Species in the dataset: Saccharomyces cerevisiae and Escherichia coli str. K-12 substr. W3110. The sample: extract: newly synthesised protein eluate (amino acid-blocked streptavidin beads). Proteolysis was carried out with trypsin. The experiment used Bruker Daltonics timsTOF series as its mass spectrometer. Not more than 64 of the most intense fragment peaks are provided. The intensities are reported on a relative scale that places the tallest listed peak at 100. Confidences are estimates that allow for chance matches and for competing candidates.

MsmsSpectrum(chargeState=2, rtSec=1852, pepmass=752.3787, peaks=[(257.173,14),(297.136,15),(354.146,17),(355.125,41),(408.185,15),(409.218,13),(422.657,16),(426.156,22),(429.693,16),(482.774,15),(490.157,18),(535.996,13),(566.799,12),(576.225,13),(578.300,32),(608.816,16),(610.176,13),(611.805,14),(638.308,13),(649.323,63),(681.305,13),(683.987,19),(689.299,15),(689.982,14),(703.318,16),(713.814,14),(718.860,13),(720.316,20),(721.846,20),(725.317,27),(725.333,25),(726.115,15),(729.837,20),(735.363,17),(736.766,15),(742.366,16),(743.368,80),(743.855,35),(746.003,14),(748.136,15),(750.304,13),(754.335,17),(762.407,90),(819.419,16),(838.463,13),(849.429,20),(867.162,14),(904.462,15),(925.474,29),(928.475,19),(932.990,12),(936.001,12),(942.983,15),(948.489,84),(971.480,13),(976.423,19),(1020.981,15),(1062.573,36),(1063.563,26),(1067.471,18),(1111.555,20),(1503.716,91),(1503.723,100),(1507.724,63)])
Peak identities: 578.300 = y5; 649.323 = y6 +A; 762.407 = y7 +L; 948.489 = y8 +W; 566.799 = y10^2+ +AL; 742.366 = b6; 354.146 = b3-H2O; 355.125 = b3-NH3; 426.156 = b4-NH3; 725.333 = b6-NH3; 743.368 = precursor-H2O^2+; 743.855 = precursor-NH3^2+
ID: QENALWLATSQSR
Confidence: 60%
Close rivals: something unlisted 40%